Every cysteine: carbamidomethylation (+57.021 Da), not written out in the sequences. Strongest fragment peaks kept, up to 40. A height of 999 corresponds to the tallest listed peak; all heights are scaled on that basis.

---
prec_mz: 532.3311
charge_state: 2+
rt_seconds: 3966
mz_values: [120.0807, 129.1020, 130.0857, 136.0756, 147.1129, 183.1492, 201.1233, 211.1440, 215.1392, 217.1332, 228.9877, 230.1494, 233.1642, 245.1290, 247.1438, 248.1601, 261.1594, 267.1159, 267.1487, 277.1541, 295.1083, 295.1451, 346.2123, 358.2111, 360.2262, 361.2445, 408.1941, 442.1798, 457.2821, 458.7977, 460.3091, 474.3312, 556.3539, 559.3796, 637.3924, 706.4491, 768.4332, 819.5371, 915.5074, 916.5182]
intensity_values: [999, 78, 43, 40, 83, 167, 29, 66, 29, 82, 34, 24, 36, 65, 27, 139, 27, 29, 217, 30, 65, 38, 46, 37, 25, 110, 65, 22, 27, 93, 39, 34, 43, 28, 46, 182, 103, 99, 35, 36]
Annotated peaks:
120.0807,imm. F
129.1020,y1-H2O+
130.0857,y1-NH3+
147.1129,y1+
183.1492,internal PI-CO
211.1440,internal PI
215.1392,internal IT
217.1332,a2+
230.1494,y2-H2O+
233.1642,internal IF-CO
245.1290,b2+
247.1438,internal FV
248.1601,y2+
261.1594,internal IF
346.2123,internal FVV
358.2111,b3+
360.2262,internal IFV
361.2445,y3+
457.2821,internal PIFV
458.7977,y8++
460.3091,y4+
559.3796,y5+
706.4491,y6+
819.5371,y7+
Peptide call: FPIFVVITK
P(correct): 99%
Modified residues: none
Formula: C55H86N10O11
Calculated monoisotopic mass: 1062.6478 Da
Error: -0.1 ppm
Explained intensity: 75%
Bonds covered: 8 of 8
Precursor neutral mass: 1062.648 Da

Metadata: Recorded for this sample: organism: Metallosphaera javensis; material: whole cells; treatment: none (host monoculture). The proteins were cleaved with trypsin. Instrument used: Orbitrap Exploris 480. Fragmentation used: HCD.